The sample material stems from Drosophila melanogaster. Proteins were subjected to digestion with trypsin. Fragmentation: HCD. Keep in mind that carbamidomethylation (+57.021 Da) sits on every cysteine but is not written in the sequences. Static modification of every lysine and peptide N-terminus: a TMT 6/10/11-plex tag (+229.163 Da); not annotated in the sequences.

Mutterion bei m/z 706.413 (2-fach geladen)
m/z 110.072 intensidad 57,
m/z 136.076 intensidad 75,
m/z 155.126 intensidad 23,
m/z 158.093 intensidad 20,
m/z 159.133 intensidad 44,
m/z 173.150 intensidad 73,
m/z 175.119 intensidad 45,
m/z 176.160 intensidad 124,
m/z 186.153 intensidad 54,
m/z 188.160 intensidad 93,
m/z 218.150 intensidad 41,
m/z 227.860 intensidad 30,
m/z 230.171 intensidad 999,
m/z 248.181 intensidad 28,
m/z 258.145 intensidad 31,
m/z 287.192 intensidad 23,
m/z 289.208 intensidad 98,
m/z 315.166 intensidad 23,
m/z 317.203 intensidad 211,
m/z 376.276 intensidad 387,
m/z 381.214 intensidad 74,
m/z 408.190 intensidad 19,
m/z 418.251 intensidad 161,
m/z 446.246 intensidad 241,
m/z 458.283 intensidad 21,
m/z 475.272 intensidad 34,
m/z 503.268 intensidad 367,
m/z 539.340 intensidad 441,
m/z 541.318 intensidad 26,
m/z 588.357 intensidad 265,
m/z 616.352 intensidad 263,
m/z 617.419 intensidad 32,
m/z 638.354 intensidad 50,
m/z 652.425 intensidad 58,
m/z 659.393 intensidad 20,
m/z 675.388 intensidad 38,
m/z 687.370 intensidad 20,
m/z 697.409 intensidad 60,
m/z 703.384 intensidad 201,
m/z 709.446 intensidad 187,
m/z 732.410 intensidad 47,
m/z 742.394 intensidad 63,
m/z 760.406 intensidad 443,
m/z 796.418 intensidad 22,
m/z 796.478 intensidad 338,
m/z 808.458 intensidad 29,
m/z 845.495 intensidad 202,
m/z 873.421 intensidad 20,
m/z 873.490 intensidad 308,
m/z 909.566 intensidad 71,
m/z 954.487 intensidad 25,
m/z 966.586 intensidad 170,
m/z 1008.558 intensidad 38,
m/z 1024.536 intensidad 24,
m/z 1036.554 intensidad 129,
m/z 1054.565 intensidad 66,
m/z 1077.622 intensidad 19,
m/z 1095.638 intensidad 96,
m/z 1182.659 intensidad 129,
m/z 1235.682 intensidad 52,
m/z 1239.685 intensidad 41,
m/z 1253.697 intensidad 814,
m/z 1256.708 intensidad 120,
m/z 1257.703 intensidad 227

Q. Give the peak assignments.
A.
230.171: cleaved tag
760.406: b6
539.340: y2
376.276: y1
503.268: b3
796.478: y5
873.490: b7
588.357: a4
616.352: b4
446.246: b2
317.203: b1
845.495: a7
703.384: b5
709.446: y4
966.586: y7
418.251: a2
1036.554: b8
289.208: a1
136.076: Y immonium
909.566: y6
742.394: b6-18
697.409: parent-18^2
652.425: y3
732.410: a6
675.388: a5
1008.558: a8
475.272: a3
258.145: internal GIS
315.166: internal GISG
1077.622: y8-18

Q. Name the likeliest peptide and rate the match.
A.
1. SEGISGIYK (99%)

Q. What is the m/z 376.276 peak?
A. The ion observed at m/z 376.276 is y1. It represents the last residue (K), charge 1+.